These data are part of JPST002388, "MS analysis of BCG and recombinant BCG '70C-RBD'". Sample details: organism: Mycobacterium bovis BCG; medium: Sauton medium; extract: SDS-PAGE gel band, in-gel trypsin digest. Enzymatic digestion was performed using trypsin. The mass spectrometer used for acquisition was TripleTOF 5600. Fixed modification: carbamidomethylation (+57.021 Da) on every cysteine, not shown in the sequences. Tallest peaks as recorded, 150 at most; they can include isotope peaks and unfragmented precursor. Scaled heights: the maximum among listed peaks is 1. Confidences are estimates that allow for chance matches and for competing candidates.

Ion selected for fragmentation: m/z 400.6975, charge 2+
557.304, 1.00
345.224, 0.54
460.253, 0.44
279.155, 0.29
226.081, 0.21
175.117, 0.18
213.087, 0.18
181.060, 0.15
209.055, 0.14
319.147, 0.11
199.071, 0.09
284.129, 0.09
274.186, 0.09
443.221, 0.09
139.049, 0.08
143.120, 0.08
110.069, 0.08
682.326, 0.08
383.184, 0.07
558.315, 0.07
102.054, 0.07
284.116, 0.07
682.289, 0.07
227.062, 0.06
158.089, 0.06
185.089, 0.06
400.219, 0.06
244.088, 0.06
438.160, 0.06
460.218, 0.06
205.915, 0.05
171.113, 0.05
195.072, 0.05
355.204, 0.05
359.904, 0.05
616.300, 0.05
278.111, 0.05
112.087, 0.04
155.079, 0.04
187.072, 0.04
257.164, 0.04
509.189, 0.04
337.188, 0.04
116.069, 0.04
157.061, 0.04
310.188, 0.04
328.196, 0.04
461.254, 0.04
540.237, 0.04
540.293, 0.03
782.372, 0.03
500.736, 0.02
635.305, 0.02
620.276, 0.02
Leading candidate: ENPDAVR
Chance of being right: 99%
Mods: none | Theoretical neutral mass: 799.3824 Da | Precursor error: -2.5 ppm | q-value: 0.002 | Measured neutral mass: 799.380 Da | Order taken from the database: E1-N2
Assigned peaks: 102.054 -> a1, 112.087 -> imm R-NH3, 143.120 -> internal-AV-CO, 158.089 -> y1-NH3, 171.113 -> internal-AV, 175.117 -> y1, 185.089 -> internal-PD-CO, 187.072 -> internal-DA, 213.087 -> internal-PD, 226.081 -> b2-H2O, 227.062 -> b2-NH3, 244.088 -> b2, 257.164 -> y2-NH3, 274.186 -> y2, 279.155 -> y5 2+, 328.196 -> y3-NH3, 345.224 -> y3, 438.160 -> b4-H2O, 443.221 -> y4-NH3, 460.253 -> y4, 461.254 -> y4 isotope, 509.189 -> b5-H2O, 557.304 -> y5, 558.315 -> y5 isotope